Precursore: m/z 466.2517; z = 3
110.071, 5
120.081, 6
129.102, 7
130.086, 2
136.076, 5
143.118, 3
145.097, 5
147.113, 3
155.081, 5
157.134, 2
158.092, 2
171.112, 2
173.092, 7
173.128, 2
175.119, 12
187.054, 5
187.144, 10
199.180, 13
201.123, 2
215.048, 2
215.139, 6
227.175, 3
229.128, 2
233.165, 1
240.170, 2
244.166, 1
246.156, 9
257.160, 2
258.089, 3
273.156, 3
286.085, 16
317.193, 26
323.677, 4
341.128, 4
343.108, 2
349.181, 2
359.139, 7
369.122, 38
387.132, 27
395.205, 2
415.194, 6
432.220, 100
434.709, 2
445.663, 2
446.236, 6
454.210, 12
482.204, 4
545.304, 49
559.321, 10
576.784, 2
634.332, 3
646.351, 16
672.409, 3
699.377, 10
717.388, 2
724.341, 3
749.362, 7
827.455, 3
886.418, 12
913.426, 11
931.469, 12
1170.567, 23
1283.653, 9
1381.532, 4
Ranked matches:
1) LLGGGLHN(+0.98)SC(+57.02)IVR (99%)
PTMs: deamidation on N8 and carbamidomethylation on C10 | Formula: C59H101N19O18S | Backbone bonds with an ion: 6 of 12
Annotated peaks: 175.119 y1 | 634.332 y5 | 749.362 y6 | 886.418 y7 | 1170.567 y11 | 1283.653 y12 | 227.175 b2 | 158.092 y1-NH3 | 257.160 y2-NH3 | 434.709 y7-H2O^2+ | 576.784 y11-H2O^2+ | 199.180 a2 | 110.071 imm(H)

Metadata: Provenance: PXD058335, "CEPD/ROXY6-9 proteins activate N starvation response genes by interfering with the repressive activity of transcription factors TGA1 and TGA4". Origin (species): Arabidopsis thaliana. Sample conditions: strain: Col-0; material: root; treatment: biotin 150 µM, 1 h; extract: streptavidin pull-down of biotinylated proteins. Digestion of the proteins employed trypsin. Spectrometer: Q Exactive HF. These are deconvoluted peaks, so an ion of higher charge, the precursor included, can appear at its 1+ m/z.